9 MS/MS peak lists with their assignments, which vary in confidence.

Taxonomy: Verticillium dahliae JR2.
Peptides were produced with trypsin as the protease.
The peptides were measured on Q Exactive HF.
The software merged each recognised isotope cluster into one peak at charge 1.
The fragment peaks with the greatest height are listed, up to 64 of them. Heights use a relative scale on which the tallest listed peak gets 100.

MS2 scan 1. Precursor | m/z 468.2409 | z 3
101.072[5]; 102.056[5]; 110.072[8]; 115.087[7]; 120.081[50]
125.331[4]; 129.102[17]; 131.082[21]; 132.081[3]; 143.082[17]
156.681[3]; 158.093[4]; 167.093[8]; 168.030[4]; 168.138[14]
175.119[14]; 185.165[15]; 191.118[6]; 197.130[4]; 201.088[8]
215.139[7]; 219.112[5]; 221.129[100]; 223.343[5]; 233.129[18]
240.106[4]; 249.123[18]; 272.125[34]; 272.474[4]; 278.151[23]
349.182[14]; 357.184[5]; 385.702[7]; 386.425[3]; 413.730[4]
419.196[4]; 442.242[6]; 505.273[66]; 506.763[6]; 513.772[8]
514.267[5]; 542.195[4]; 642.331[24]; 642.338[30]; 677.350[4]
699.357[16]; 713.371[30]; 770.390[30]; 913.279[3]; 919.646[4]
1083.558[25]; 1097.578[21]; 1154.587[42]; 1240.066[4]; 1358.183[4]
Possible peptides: {"TFAAEIAH(cam)GVSSR": "50%", "TFAAE(cam)IAHGVSSR": "25%"}
Observed mass: 1401.701 Da
Fragment annotation (first sequence):
101.072[5] (none); 102.056[5] (immonium E); 110.072[8] (immonium H); 115.087[7] (internal AA-CO); 120.081[50] (immonium F)
125.331[4] (none); 129.102[17] (none); 131.082[21] (none); 132.081[3] (none); 143.082[17] (internal AA)
156.681[3] (none); 158.093[4] (y1-NH3); 167.093[8] (none); 168.030[4] (none); 168.138[14] (none)
175.119[14] (y1); 185.165[15] (none); 191.118[6] (internal FA-CO); 197.130[4] (none); 201.088[8] (internal AE)
215.139[7] (none); 219.112[5] (internal FA); 221.129[100] (a2); 223.343[5] (none); 233.129[18] (none)
240.106[4] (none); 249.123[18] (b2); 272.125[34] (internal AAE); 272.474[4] (none); 278.151[23] (none)
349.182[14] (y3); 357.184[5] (none); 385.702[7] (y7²⁺); 386.425[3] (none); 413.730[4] (none)
419.196[4] (internal FAAE); 442.242[6] (y8²⁺); 505.273[66] (y5); 506.763[6] (y9²⁺); 513.772[8] (none)
514.267[5] (none); 542.195[4] (none); 642.331[24] (y12-H2O²⁺); 642.338[30] (none); 677.350[4] (none)
699.357[16] (y6); 713.371[30] (none); 770.390[30] (y7); 913.279[3] (none); 919.646[4] (none)
1083.558[25] (y10); 1097.578[21] (none); 1154.587[42] (y11); 1240.066[4] (none); 1358.183[4] (none)

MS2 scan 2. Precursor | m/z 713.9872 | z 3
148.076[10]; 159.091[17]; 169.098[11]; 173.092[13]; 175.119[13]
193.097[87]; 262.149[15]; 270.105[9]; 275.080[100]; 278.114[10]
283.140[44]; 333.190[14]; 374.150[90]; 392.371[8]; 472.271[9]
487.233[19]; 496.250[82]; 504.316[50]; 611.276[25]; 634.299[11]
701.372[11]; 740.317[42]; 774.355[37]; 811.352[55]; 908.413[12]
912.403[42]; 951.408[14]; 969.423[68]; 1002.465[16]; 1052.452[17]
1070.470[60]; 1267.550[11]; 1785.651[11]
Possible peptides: {"NC(cam)VIFYGSQTGTAEDYASR selected as M+1": "99%"}
Organism: Verticillium dahliae | Observed mass: 2138.940 Da (M+1 peak) | Order taken from the database: N1-C2, Y6-Q9
Fragment annotation:
148.076[10] (none); 159.091[17] (none); 169.098[11] (none); 173.092[13] (internal TA); 175.119[13] (y1)
193.097[87] (none); 262.149[15] (y2); 270.105[9] (none); 275.080[100] (b2); 278.114[10] (none)
283.140[44] (none); 333.190[14] (y3); 374.150[90] (b3); 392.371[8] (none); 472.271[9] (none)
487.233[19] (b4); 496.250[82] (y4); 504.316[50] (none); 611.276[25] (y5); 634.299[11] (b5)
701.372[11] (none); 740.317[42] (y6); 774.355[37] (none); 811.352[55] (y7); 908.413[12] (none)
912.403[42] (y8); 951.408[14] (y9-H2O); 969.423[68] (y9); 1002.465[16] (none); 1052.452[17] (b9-NH3)
1070.470[60] (y10); 1267.550[11] (y12-H2O); 1785.651[11] (none)

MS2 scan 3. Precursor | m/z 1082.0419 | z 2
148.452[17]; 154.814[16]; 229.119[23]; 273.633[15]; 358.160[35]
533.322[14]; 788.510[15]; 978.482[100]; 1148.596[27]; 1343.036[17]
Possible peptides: {"DIEILSDDLGIPVFDTNTGK selected as M+1": "60%"}
Observed mass: 2162.069 Da (M+1 peak)
Fragment annotation:
148.452[17] (none); 154.814[16] (none); 229.119[23] (b2); 273.633[15] (none); 358.160[35] (b3)
533.322[14] (none); 788.510[15] (none); 978.482[100] (y9); 1148.596[27] (y11); 1343.036[17] (none)

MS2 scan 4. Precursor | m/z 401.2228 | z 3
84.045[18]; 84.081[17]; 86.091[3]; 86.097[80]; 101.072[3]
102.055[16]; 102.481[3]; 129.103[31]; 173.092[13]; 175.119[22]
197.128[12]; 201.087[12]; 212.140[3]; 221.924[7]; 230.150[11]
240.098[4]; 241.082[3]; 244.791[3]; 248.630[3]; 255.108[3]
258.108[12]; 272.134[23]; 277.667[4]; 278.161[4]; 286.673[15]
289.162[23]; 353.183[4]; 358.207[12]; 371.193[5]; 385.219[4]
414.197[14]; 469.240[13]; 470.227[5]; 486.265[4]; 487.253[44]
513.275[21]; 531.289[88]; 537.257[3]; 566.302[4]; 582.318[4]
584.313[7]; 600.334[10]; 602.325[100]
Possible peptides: {"TKQEIAEINR": "99%"}
Observed mass: 1200.647 Da | Termini: one end was not made by the enzyme | Order taken from the database: T1-K2, E7-I8
Fragment annotation:
84.045[18] (immonium E-H2O); 84.081[17] (immonium K-NH3); 86.091[3] (none); 86.097[80] (immonium L/I); 101.072[3] (immonium Q)
102.055[16] (immonium E); 102.481[3] (none); 129.103[31] (none); 173.092[13] (internal AE-CO); 175.119[22] (y1)
197.128[12] (none); 201.087[12] (internal AE); 212.140[3] (b2-H2O); 221.924[7] (none); 230.150[11] (b2)
240.098[4] (internal QE-H2O); 241.082[3] (none); 244.791[3] (none); 248.630[3] (none); 255.108[3] (none)
258.108[12] (internal QE); 272.134[23] (y2-NH3); 277.667[4] (none); 278.161[4] (none); 286.673[15] (none)
289.162[23] (y2); 353.183[4] (internal QEI-H2O); 358.207[12] (b3); 371.193[5] (internal QEI); 385.219[4] (y3-NH3)
414.197[14] (none); 469.240[13] (b4-H2O); 470.227[5] (b4-NH3); 486.265[4] (none); 487.253[44] (b4)
513.275[21] (y4-H2O); 531.289[88] (y4); 537.257[3] (none); 566.302[4] (none); 582.318[4] (none)
584.313[7] (y5-H2O); 600.334[10] (b5); 602.325[100] (y5)

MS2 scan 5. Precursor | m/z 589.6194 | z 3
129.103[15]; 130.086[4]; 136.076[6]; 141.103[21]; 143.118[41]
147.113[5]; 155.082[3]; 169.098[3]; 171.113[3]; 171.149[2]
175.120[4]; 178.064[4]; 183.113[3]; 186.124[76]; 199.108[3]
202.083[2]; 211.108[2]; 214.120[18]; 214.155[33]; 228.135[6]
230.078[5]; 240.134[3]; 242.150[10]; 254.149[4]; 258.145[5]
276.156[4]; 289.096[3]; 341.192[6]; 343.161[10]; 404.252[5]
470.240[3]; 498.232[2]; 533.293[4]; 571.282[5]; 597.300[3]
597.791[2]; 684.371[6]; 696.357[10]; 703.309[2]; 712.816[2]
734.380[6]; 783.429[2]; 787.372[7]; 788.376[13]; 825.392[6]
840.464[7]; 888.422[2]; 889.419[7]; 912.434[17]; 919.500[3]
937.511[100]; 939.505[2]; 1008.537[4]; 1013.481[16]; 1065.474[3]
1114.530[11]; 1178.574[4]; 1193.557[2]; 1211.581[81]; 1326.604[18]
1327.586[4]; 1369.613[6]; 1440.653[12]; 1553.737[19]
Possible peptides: {"(cam)-GVINDPTTSEYEKEK": "70%"}
Observed mass: 1765.836 Da
Fragment annotation:
129.103[15] (y1-H2O); 130.086[4] (y1-NH3); 136.076[6] (immonium Y); 141.103[21] (none); 143.118[41] (none)
147.113[5] (y1); 155.082[3] (none); 169.098[3] (none); 171.113[3] (internal PT-CO); 171.149[2] (none)
175.120[4] (none); 178.064[4] (none); 183.113[3] (none); 186.124[76] (a2); 199.108[3] (internal PT)
202.083[2] (internal ND-CO); 211.108[2] (none); 214.120[18] (b2); 214.155[33] (none); 228.135[6] (internal IN)
230.078[5] (internal ND); 240.134[3] (none); 242.150[10] (none); 254.149[4] (none); 258.145[5] (y2-H2O)
276.156[4] (y2); 289.096[3] (none); 341.192[6] (none); 343.161[10] (internal IND); 404.252[5] (y3)
470.240[3] (none); 498.232[2] (none); 533.293[4] (y4); 571.282[5] (none); 597.300[3] (none)
597.791[2] (none); 684.371[6] (none); 696.357[10] (y5); 703.309[2] (none); 712.816[2] (none)
734.380[6] (none); 783.429[2] (none); 787.372[7] (none); 788.376[13] (none); 825.392[6] (none)
840.464[7] (none); 888.422[2] (none); 889.419[7] (none); 912.434[17] (y7); 919.500[3] (none)
937.511[100] (none); 939.505[2] (none); 1008.537[4] (none); 1013.481[16] (y8); 1065.474[3] (none)
1114.530[11] (y9); 1178.574[4] (none); 1193.557[2] (none); 1211.581[81] (y10); 1326.604[18] (y11)
1327.586[4] (none); 1369.613[6] (none); 1440.653[12] (y12); 1553.737[19] (y13)

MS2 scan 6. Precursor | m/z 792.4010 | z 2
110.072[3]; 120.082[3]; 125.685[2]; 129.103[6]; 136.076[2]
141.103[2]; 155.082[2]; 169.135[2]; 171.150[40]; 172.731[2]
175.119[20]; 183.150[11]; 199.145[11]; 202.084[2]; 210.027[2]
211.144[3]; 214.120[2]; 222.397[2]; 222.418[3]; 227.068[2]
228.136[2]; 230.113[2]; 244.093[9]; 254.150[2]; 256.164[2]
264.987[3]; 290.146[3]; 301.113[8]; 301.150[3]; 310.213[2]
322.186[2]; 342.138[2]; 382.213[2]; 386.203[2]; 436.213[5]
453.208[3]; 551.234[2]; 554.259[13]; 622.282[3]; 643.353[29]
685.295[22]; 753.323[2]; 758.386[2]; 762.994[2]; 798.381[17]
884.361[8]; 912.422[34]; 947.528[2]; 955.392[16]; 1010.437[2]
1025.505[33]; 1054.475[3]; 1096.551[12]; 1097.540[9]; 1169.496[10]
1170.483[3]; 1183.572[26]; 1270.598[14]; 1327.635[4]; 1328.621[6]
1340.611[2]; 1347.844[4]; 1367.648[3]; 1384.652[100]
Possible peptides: {"VVGGSSALNLMTYDR selected as M+1": "99%"}
Observed mass: 1582.787 Da (M+1 peak) | Order taken from the database: none
Fragment annotation:
110.072[3] (none); 120.082[3] (none); 125.685[2] (none); 129.103[6] (none); 136.076[2] (immonium Y)
141.103[2] (none); 155.082[2] (none); 169.135[2] (none); 171.150[40] (a2); 172.731[2] (none)
175.119[20] (y1); 183.150[11] (none); 199.145[11] (b2); 202.084[2] (internal GGS); 210.027[2] (none)
211.144[3] (none); 214.120[2] (internal VGG); 222.397[2] (none); 222.418[3] (none); 227.068[2] (none)
228.136[2] (internal LN); 230.113[2] (none); 244.093[9] (none); 254.150[2] (none); 256.164[2] (b3)
264.987[3] (none); 290.146[3] (y2); 301.113[8] (none); 301.150[3] (internal VGGS); 310.213[2] (none)
322.186[2] (none); 342.138[2] (none); 382.213[2] (b5-H2O); 386.203[2] (internal SALN); 436.213[5] (none)
453.208[3] (y3); 551.234[2] (none); 554.259[13] (y4); 622.282[3] (none); 643.353[29] (none)
685.295[22] (y5); 753.323[2] (none); 758.386[2] (none); 762.994[2] (none); 798.381[17] (y6)
884.361[8] (none); 912.422[34] (y7); 947.528[2] (none); 955.392[16] (none); 1010.437[2] (none)
1025.505[33] (y8); 1054.475[3] (none); 1096.551[12] (y9); 1097.540[9] (none); 1169.496[10] (none)
1170.483[3] (none); 1183.572[26] (y10); 1270.598[14] (y11); 1327.635[4] (y12); 1328.621[6] (none)
1340.611[2] (none); 1347.844[4] (none); 1367.648[3] (y13-NH3); 1384.652[100] (y13)

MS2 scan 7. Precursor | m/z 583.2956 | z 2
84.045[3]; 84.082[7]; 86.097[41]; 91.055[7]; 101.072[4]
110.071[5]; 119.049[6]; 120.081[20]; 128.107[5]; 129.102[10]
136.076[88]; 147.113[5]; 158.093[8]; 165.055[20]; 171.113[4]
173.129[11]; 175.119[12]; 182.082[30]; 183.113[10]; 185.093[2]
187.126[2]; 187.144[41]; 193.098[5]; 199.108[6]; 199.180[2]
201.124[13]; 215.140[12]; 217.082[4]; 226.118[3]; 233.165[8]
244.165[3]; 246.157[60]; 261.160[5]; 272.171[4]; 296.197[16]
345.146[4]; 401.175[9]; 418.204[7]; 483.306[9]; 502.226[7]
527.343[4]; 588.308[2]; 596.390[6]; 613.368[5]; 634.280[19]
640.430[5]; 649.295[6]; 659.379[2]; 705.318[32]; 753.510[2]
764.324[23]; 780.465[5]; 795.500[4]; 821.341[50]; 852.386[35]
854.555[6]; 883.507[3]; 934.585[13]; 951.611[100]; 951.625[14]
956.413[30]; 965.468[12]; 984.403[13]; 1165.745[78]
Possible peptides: {"VTIFASEGN(deam)AR": "99%"}
Organism: Verticillium dahliae | Observed mass: 1164.577 Da | Order taken from the database: V1-T2, S6-E7, G8-N9
Fragment annotation:
84.045[3] (immonium E-H2O); 84.082[7] (none); 86.097[41] (immonium L/I); 91.055[7] (none); 101.072[4] (none)
110.071[5] (none); 119.049[6] (none); 120.081[20] (immonium F); 128.107[5] (none); 129.102[10] (none)
136.076[88] (none); 147.113[5] (none); 158.093[8] (y1-NH3); 165.055[20] (none); 171.113[4] (none)
173.129[11] (a2); 175.119[12] (y1); 182.082[30] (none); 183.113[10] (b2-H2O); 185.093[2] (none)
187.126[2] (none); 187.144[41] (none); 193.098[5] (none); 199.108[6] (none); 199.180[2] (none)
201.124[13] (b2); 215.140[12] (none); 217.082[4] (none); 226.118[3] (none); 233.165[8] (none)
244.165[3] (none); 246.157[60] (y2); 261.160[5] (none); 272.171[4] (none); 296.197[16] (b3-H2O)
345.146[4] (none); 401.175[9] (y4-NH3); 418.204[7] (y4); 483.306[9] (none); 502.226[7] (none)
527.343[4] (none); 588.308[2] (none); 596.390[6] (none); 613.368[5] (none); 634.280[19] (y6)
640.430[5] (none); 649.295[6] (none); 659.379[2] (none); 705.318[32] (y7); 753.510[2] (none)
764.324[23] (none); 780.465[5] (none); 795.500[4] (none); 821.341[50] (none); 852.386[35] (y8)
854.555[6] (none); 883.507[3] (none); 934.585[13] (none); 951.611[100] (none); 951.625[14] (none)
956.413[30] (none); 965.468[12] (y9); 984.403[13] (none); 1165.745[78] (none)

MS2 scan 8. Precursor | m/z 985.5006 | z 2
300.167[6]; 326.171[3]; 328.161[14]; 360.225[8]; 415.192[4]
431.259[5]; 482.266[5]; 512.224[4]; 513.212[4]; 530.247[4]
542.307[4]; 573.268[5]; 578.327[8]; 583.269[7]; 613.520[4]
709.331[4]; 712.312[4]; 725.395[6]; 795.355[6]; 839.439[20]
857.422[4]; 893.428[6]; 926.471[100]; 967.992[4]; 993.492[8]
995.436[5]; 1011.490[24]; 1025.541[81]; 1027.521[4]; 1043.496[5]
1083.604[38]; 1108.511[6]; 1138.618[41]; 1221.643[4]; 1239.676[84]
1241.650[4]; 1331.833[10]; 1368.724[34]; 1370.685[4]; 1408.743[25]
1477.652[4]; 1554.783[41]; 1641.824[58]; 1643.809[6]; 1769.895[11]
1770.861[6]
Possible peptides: {"AQGASWETLVSNFFANVK selected as M+1": "99%"}
Organism: Verticillium dahliae | Observed mass: 1968.987 Da (M+1 peak) | Order taken from the database: A1-Q2, G3-A4, N16-K18
Fragment annotation:
300.167[6] (a4); 326.171[3] (none); 328.161[14] (b4); 360.225[8] (y3); 415.192[4] (b5)
431.259[5] (y4); 482.266[5] (none); 512.224[4] (none); 513.212[4] (none); 530.247[4] (none)
542.307[4] (none); 573.268[5] (none); 578.327[8] (y5); 583.269[7] (b6-H2O); 613.520[4] (none)
709.331[4] (none); 712.312[4] (b7-H2O); 725.395[6] (y6); 795.355[6] (none); 839.439[20] (y7)
857.422[4] (none); 893.428[6] (none); 926.471[100] (y8); 967.992[4] (none); 993.492[8] (none)
995.436[5] (none); 1011.490[24] (none); 1025.541[81] (y9); 1027.521[4] (none); 1043.496[5] (none)
1083.604[38] (none); 1108.511[6] (none); 1138.618[41] (y10); 1221.643[4] (y11-H2O); 1239.676[84] (y11)
1241.650[4] (none); 1331.833[10] (none); 1368.724[34] (y12); 1370.685[4] (none); 1408.743[25] (none)
1477.652[4] (none); 1554.783[41] (y13); 1641.824[58] (y14); 1643.809[6] (none); 1769.895[11] (y16)
1770.861[6] (none)

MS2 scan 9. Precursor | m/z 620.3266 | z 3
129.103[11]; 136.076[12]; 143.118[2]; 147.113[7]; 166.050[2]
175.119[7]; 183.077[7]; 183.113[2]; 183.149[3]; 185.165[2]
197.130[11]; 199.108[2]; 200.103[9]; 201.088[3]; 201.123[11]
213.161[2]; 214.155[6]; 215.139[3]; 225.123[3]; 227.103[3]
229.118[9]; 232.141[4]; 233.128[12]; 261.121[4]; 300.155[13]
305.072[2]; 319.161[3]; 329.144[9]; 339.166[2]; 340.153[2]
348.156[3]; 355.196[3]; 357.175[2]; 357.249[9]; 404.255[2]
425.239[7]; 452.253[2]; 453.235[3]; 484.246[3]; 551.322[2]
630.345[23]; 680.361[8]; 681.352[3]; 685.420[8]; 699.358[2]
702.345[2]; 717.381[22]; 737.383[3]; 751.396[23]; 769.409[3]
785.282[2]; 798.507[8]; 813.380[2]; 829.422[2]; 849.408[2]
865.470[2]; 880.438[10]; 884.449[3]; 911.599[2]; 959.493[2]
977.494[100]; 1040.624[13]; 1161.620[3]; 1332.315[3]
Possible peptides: {"QLDIVEALPYSPEKEK": "90%"}
Observed mass: 1857.958 Da | Order taken from the database: Q1-D3, I4-E6, P12-E13, K14-E15
Fragment annotation:
129.103[11] (y1-H2O); 136.076[12] (immonium Y); 143.118[2] (none); 147.113[7] (y1); 166.050[2] (none)
175.119[7] (none); 183.077[7] (internal EA-H2O); 183.113[2] (none); 183.149[3] (none); 185.165[2] (internal IV-CO)
197.130[11] (none); 199.108[2] (internal PE-CO); 200.103[9] (none); 201.088[3] (internal EA); 201.123[11] (internal LD-CO)
213.161[2] (internal IV); 214.155[6] (a2); 215.139[3] (none); 225.123[3] (b2-NH3); 227.103[3] (internal PE)
229.118[9] (internal LD); 232.141[4] (none); 233.128[12] (internal PY-CO); 261.121[4] (internal PY); 300.155[13] (internal VEA)
305.072[2] (none); 319.161[3] (none); 329.144[9] (none); 339.166[2] (b3-H2O); 340.153[2] (b3-NH3)
348.156[3] (internal PYS); 355.196[3] (internal PEK); 357.175[2] (b3); 357.249[9] (none); 404.255[2] (y3)
425.239[7] (none); 452.253[2] (b4-H2O); 453.235[3] (b4-NH3); 484.246[3] (none); 551.322[2] (b5-H2O)
630.345[23] (y5); 680.361[8] (b6-H2O); 681.352[3] (b6-NH3); 685.420[8] (none); 699.358[2] (y6-H2O)
702.345[2] (internal PYSPEK); 717.381[22] (y6); 737.383[3] (none); 751.396[23] (b7-H2O); 769.409[3] (b7)
785.282[2] (none); 798.507[8] (none); 813.380[2] (none); 829.422[2] (none); 849.408[2] (none)
865.470[2] (b8-NH3); 880.438[10] (y7); 884.449[3] (none); 911.599[2] (none); 959.493[2] (y8-H2O)
977.494[100] (y8); 1040.624[13] (none); 1161.620[3] (y10); 1332.315[3] (none)